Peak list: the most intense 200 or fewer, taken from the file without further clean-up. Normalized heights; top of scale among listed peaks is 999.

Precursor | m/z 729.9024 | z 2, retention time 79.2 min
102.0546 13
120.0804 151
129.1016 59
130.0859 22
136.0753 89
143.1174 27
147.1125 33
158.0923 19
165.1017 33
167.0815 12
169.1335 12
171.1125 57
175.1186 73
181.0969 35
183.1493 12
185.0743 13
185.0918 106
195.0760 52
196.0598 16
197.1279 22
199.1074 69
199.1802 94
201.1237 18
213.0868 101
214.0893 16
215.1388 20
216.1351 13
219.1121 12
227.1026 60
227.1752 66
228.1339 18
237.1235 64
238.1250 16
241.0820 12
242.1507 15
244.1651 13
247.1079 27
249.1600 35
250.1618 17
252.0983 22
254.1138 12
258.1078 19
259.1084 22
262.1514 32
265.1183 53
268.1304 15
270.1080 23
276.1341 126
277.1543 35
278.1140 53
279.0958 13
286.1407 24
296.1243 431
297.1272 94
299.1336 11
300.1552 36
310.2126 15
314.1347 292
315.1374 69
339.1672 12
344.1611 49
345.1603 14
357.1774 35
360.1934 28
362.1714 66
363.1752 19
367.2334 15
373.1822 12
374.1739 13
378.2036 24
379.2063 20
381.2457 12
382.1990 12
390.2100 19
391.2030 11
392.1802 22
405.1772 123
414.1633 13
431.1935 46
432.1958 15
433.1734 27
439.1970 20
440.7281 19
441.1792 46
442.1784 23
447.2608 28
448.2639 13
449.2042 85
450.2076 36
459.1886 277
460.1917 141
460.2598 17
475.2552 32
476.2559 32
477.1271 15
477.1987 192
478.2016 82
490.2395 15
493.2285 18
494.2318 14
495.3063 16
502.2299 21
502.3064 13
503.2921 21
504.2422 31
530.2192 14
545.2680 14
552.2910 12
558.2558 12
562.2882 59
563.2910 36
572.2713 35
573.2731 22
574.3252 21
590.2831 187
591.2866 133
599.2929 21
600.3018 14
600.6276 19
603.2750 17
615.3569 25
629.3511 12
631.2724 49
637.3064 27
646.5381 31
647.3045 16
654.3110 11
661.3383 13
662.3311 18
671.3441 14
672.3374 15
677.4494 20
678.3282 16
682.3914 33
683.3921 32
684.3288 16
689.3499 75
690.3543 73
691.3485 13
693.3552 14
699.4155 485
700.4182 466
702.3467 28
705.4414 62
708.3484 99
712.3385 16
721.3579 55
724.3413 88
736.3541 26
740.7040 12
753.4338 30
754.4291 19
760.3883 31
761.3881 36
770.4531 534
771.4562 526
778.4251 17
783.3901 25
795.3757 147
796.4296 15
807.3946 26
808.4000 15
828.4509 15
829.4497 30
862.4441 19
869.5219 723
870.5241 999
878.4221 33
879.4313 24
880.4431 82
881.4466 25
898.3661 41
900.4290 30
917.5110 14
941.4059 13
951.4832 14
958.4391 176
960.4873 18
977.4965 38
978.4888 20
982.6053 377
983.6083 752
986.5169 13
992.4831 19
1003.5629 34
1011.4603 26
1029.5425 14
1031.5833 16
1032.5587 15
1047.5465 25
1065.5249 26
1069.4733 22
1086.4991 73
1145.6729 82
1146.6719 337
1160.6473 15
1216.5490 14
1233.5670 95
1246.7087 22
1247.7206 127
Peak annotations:
imm. Y	136.0753
VA-CO internal	143.1174
y1-NH3	158.0923
PV-CO internal	169.1335
VA internal	171.1125
y1	175.1186
PT-H2O internal	181.0969
a2	185.0918
b2-H2O	195.0760
PV internal	197.1279
PT internal	199.1074
b2	213.0868
b2 isotope	214.0893
TY-CO internal	237.1235
TY-CO internal isotope	238.1250
LQ internal	242.1507
TY-H2O internal	247.1079
YI-CO internal	249.1600
y2	262.1514
TY internal	265.1183
YI internal	277.1543
a3	286.1407
b3-H2O	296.1243
b3-H2O isotope	297.1272
PVL internal	310.2126
b3	314.1347
b3 isotope	315.1374
PTY-H2O internal	344.1611
TYI-H2O internal	360.1934
PTY internal	362.1714
PTY internal isotope	363.1752
VAPV internal	367.2334
y3-NH3	373.1822
TYI internal	378.2036
y3	390.2100
YIVA internal	447.2608
YIVA internal isotope	448.2639
a4	449.2042
a4 isotope	450.2076
b4-H2O	459.1886
b4-H2O isotope	460.1917
PTYI internal	475.2552
b4	477.1987
b4 isotope	478.2016
y4	503.2921
a5	562.2882
a5 isotope	563.2910
b5-H2O	572.2713
b5-H2O isotope	573.2731
PTYIV internal	574.3252
b5	590.2831
b5 isotope	591.2866
b6-H2O	671.3441
y6-NH3	682.3914
b6	689.3499
y6	699.4155
b7	760.3883
y7	770.4531
y7 isotope	771.4562
y8	869.5219
y9	982.6053
y10	1145.6729
y11	1246.7087
Top hit: DPTYIVAPVLQSR
Confidence: 99%
PTMs: none
Elemental formula: C66H107N17O20
From protein: CAAX prenyl protease 2/Lysostaphin resistance protein A-like domain-containing protein (KIW84_025079, A0A9D4YH80)
Residues: 267-279
Measured neutral mass: 1457.790 Da

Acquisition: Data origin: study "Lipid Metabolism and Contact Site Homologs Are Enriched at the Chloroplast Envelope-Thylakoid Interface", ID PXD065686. organism=Lathyrus oleraceus. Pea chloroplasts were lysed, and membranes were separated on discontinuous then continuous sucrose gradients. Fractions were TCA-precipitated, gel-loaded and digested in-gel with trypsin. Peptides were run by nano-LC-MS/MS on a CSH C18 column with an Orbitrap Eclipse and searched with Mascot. Sample details: material: chloroplast membrane fraction; extract: sucrose gradient membrane fraction, in-gel tryptic digest. enzyme=trypsin. Spectra were acquired on Orbitrap Eclipse.